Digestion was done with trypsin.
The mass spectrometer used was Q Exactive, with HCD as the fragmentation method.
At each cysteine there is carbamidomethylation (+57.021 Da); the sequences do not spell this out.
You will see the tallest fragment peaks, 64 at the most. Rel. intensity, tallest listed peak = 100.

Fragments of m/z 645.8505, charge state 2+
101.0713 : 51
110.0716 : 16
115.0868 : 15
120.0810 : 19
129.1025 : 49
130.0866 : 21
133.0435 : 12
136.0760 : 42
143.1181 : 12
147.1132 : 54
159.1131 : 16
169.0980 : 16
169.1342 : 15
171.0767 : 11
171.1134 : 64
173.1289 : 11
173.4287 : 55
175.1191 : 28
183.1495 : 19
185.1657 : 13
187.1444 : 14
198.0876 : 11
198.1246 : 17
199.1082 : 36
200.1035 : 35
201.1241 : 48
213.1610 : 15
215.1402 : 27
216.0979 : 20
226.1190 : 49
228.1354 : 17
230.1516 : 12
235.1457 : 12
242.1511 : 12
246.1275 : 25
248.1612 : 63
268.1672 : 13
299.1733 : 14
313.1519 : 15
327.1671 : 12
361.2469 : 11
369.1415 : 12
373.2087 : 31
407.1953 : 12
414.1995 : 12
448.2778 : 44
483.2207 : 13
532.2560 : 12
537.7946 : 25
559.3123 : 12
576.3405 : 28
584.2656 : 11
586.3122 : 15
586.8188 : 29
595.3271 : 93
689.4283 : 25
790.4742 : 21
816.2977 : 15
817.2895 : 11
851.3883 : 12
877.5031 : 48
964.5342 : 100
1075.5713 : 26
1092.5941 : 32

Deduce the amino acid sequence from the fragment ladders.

Precursor m/z = 645.8505, charge = 2+, neutral mass = 1289.686 Da.

y series | from C-terminus | start H2O + H+ (19.018):
y1 147.1132: +128.0954 = K
y2 248.1612: +101.0480 = T
y3 361.2469: +113.0857 = L/I
y4 448.2778: +87.0309 = S
y5 576.3405: +128.0627 = Q
y6 689.4283: +113.0878 = L/I
y7 790.4742: +101.0459 = T
y8 877.5031: +87.0289 = S
y9 964.5342: +87.0311 = S
y10 1092.5941: +128.0599 = Q
Remaining mass between the last y ion and MH+: 198.10 = a gap (could be P + T, in either order)

From a start of one proton (1.007), the b ions read from the N-terminal end:
b2 199.1082: +198.1009 = a gap (could be P + T, in either order)
b3 327.1671: +128.0589 = Q
b4 414.1995: +87.0324 = S

So far the sequence reads [198.1009 Da]QSSTLQSLTK, with masses in place of the unread parts. L is written for L/I.

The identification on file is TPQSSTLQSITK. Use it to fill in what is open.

198.1009 = TP (calculated 198.100)
Calculated mass 1289.683 Da; observed 1289.686 Da.

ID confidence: 0.99
Fragment matches: 101.07 is immonium Q; 129.10 is y1-H2O; 130.09 is y1-NH3; 147.11 is y1; 171.11 is a2; 173.13 is internal SI-CO; 187.14 is internal TL-CO; 198.09 is internal QS-H2O; 198.12 is internal PQ-CO; 199.11 is b2; 201.12 is internal SI; 215.14 is internal TL; 216.10 is internal QS; 226.12 is internal PQ; 230.15 is y2-H2O; 242.15 is internal LQ; 248.16 is y2; 299.17 is a3; 313.15 is internal PQS; 327.17 is b3; 361.25 is y3; 414.20 is b4; 448.28 is y4; 483.22 is b5-H2O; 537.79 is y10-H2O^2; 559.31 is y5-NH3; 576.34 is y5; 584.27 is b6-H2O; 586.82 is y11-NH3^2; 595.33 is y11^2; 689.43 is y6; 790.47 is y7; 877.50 is y8; 964.53 is y9; 1075.57 is y10-NH3; 1092.59 is y10